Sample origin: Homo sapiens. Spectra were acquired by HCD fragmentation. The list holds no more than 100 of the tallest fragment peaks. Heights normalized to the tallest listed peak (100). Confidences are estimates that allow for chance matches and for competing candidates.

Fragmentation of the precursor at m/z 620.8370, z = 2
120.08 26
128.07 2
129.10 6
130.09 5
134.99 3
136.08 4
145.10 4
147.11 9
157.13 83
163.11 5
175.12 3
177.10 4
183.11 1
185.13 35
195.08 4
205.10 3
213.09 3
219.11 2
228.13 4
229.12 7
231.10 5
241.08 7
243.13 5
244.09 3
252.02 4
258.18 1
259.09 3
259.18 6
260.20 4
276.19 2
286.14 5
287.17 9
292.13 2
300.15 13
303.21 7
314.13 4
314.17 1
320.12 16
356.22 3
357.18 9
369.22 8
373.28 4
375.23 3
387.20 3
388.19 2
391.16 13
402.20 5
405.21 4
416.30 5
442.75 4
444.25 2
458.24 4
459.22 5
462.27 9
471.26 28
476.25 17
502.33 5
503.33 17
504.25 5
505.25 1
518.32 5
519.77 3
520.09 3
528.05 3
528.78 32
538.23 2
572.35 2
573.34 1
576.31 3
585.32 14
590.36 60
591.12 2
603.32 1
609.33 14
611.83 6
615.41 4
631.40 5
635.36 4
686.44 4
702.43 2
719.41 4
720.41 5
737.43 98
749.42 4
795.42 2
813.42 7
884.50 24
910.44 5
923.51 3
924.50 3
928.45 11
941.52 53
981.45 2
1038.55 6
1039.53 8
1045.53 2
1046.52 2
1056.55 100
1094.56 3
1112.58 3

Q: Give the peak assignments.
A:
* 147.11 = y1
* 303.21 = y2
* 416.30 = y3
* 503.33 = y4
* 590.36 = y5
* 737.43 = y6
* 369.22 = y6 2+
* 884.50 = y7
* 442.75 = y7 2+
* 941.52 = y8
* 471.26 = y8 2+
* 1056.55 = y9
* 528.78 = y9 2+
* 585.32 = y10 2+
* 185.13 = b2
* 300.15 = b3
* 357.18 = b4
* 504.25 = b5
* 1094.56 = b10
* 129.10 = y1-H2O
* 130.09 = y1-NH3
* 572.35 = y5-H2O
* 573.34 = y5-NH3
* 287.17 = y5-NH3 2+
* 719.41 = y6-H2O
* 923.51 = y8-H2O
* 924.50 = y8-NH3
* 1039.53 = y9-NH3
* 519.77 = y9-H2O 2+
* 576.31 = y10-H2O 2+
* 157.13 = a2
* 476.25 = a5
* 611.83 = parent-H2O 2+
* 177.10 = int GF-CO
* 205.10 = int GF
* 229.12 = int LD
* 286.14 = int LDG
* 320.12 = int DGF
* 120.08 = F immonium

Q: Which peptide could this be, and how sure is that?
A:
1. ALDGFFSSIRK, probability 99%

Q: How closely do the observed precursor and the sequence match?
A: Taking 620.8379 as the calculated m/z, the error equals -1.4 ppm.

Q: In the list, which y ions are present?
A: y1, y2, y3, y4, y5, y6, y7, y8, y9 and y10.